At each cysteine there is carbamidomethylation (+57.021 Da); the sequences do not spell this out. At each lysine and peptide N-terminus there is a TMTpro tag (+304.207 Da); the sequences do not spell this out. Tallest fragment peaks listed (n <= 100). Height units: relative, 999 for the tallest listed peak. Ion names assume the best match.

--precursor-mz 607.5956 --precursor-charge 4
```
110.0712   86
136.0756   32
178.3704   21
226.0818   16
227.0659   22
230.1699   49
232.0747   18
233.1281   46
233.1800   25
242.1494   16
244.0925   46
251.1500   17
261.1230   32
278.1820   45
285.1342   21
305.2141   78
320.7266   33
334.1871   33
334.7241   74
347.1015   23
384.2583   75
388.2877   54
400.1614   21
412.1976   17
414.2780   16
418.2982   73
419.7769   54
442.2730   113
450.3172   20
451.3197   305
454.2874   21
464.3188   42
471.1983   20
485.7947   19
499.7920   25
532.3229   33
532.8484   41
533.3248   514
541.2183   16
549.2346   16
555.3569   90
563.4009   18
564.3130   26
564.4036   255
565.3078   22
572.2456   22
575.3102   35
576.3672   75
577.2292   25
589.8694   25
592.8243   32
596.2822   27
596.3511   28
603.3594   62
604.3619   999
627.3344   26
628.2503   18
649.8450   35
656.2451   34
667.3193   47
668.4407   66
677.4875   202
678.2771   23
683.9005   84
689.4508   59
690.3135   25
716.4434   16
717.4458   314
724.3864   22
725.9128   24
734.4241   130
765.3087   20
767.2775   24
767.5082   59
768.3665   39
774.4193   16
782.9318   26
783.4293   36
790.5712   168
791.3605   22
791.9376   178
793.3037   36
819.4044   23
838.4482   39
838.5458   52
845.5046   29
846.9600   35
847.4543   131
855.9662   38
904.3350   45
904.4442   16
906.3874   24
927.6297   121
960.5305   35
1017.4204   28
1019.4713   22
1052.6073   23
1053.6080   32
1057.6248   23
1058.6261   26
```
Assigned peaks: imm(H) (110.0712) | internal LQ (242.1494) | internal QD (244.0925) | internal HL (251.1500) | tag ion (305.2141) | b1 (418.2982) | y1 (451.3197) | y5 2+ (464.3188) | y6 2+ (532.8484) | b2 (533.3248) | y2 (564.4036) | a3 (576.3672) | y7 2+ (589.8694) | b3 (604.3619) | y3 (677.4875) | y9 2+ (683.9005) | a4 (689.4508) | b4 (717.4458) | y10-NH3 2+ (725.9128) | y10 2+ (734.4241) | y11-H2O 2+ (782.9318) | y11-NH3 2+ (783.4293) | y4 (790.5712) | y11 2+ (791.9376) | b12 2+ (819.4044) | b5 (845.5046) | y12-H2O 2+ (846.9600) | y12-NH3 2+ (847.4543) | y12 2+ (855.9662) | y5 (927.6297) | b6 (960.5305)
Candidate: LDALQDTGMNHHLLLK
Posterior probability: 0.99
Calculated mass: 2426.3601 Da | Explained intensity: 65% | From protein: Nucleobindin-2 (Nucb2, P81117) | Position in protein: 122-137 | Measured neutral mass: 2426.353 Da | Order not shown by the fragments: G8-M9

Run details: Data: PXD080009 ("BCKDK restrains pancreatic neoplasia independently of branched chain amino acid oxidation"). The biological material was derived from Mus musculus. Conditions of this sample: material: pancreas tissue; extract: phosphopeptide enrichment (Fe-NTA). The protein sample was treated with trypsin for digestion. Instrument: Orbitrap Fusion Lumos (fragmentation by HCD).